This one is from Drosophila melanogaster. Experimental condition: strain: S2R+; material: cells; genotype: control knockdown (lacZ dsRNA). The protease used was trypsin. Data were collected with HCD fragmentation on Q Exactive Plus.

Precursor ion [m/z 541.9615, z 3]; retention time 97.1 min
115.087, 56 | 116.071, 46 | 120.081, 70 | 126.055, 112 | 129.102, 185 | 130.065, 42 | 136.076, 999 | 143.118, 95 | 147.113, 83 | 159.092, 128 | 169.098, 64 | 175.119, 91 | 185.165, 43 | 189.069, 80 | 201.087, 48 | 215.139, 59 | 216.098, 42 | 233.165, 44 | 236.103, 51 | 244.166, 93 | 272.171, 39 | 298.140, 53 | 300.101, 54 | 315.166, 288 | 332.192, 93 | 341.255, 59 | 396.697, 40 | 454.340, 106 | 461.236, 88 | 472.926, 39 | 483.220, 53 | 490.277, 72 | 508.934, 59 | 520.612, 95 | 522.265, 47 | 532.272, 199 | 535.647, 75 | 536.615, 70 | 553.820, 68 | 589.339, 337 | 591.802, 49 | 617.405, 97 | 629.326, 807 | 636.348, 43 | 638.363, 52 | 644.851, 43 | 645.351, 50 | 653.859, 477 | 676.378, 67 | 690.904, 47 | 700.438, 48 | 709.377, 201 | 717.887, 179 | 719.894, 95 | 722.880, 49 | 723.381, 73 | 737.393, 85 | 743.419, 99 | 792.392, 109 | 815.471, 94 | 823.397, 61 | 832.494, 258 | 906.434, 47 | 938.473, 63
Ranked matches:
#1 KIVLYTNYPAEGQK | high
Elemental formula: C75H118N18O22 | Theoretical neutral mass: 1622.8668 Da | Error: -2.5 ppm | Intensity explained: 51% | Bond coverage: 10 of 13 | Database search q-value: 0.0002 | Residues the ladder does not order: K1-V3, G12-Q13
Fragment annotation:
ion	m/z
y1	147.113
y3	332.192
y4	461.236
y5	532.272
y6	629.326
y6 2+	315.166
y7	792.392
y7 2+	396.697
y8	906.434
b3	341.255
b4	454.340
b5	617.405
b7	832.494
y1-H2O	129.102
b6-H2O	700.438
b7-NH3	815.471
internal PA	169.098
internal AE	201.087
internal TN	216.098
internal PAE	298.140
internal PAEGQ	483.220
imm Y	136.076